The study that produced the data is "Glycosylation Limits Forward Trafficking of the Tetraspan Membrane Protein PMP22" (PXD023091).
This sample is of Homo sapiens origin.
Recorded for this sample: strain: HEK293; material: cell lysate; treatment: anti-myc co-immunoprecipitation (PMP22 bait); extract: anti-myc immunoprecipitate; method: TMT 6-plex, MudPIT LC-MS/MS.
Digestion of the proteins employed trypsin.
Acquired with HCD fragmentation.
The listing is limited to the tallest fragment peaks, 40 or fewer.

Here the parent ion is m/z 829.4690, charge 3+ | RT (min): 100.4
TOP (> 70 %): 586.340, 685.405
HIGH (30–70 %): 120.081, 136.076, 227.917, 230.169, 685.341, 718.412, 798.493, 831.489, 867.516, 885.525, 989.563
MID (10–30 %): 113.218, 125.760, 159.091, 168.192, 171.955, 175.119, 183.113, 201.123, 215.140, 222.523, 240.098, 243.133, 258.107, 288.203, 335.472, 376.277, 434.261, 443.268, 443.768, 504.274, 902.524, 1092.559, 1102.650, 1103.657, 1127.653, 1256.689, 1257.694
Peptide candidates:
  [+229.1629]-GEGLVLSLEEQLSALTLSELR (99%)
PTMs: a TMT 6/10/11-plex tag on the N-terminus
Error: +0.4 ppm
Bond coverage: 14 of 20
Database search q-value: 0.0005
Source protein: Transcription termination factor 2 (TTF2, Q9UNY4)
Position in protein: 944-964
Neutral mass: 2485.385 Da
Order not shown by the fragments: G1-L4, L8-E9, T16-L17, S18-E19
Peaks accounted for:
  175.119 y1
  183.113 internal LS-H2O
  201.123 internal LS
  215.140 internal LT
  230.169 tag ion
  240.098 internal EQ-H2O
  243.133 internal LE
  258.107 internal EQ
  288.203 y2
  504.274 y4
  586.340 b4
  685.405 b5
  718.412 y6
  798.493 b6
  831.489 y7
  867.516 b7-H2O
  885.525 b7
  902.524 y8
  989.563 y9
  1102.650 y10
  1103.657 y10 M+1
  1127.653 b9
  1256.689 b10
  1257.694 b10 M+1